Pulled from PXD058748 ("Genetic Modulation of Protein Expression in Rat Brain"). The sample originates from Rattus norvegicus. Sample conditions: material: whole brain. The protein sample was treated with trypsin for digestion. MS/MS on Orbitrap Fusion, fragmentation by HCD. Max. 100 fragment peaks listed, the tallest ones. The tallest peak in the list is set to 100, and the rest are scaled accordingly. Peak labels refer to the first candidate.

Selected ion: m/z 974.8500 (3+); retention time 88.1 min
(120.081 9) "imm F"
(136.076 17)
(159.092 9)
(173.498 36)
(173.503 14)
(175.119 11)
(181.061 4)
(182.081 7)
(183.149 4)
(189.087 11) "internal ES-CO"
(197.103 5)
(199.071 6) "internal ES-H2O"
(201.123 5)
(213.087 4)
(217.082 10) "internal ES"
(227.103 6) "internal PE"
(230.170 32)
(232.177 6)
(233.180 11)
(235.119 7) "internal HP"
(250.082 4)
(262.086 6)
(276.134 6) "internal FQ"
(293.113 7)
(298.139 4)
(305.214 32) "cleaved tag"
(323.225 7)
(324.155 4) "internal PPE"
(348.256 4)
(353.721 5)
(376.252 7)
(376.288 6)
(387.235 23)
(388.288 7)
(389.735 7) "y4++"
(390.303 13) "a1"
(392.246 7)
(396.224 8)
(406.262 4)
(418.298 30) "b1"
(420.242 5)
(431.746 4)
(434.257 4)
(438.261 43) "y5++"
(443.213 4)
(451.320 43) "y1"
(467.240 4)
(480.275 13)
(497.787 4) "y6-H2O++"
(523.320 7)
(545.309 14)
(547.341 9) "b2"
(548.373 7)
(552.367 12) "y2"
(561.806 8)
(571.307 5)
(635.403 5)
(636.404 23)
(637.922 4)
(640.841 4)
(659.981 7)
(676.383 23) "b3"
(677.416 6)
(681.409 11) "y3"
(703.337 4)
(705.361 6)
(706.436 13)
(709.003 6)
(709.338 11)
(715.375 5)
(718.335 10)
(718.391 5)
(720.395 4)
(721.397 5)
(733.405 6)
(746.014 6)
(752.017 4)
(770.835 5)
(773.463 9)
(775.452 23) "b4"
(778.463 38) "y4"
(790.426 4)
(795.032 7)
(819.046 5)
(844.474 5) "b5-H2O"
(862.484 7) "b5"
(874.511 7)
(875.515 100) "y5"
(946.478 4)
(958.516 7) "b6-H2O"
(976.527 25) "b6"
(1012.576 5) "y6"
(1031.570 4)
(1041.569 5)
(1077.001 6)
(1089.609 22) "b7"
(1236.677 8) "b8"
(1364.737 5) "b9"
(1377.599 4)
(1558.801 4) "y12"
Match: [+304.2071]-LEEVSNIFQSSGVESHPPETK[+304.2071] - 0.99
Theoretical neutral mass: 2921.5268 Da
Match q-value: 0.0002
Taxon: Rattus norvegicus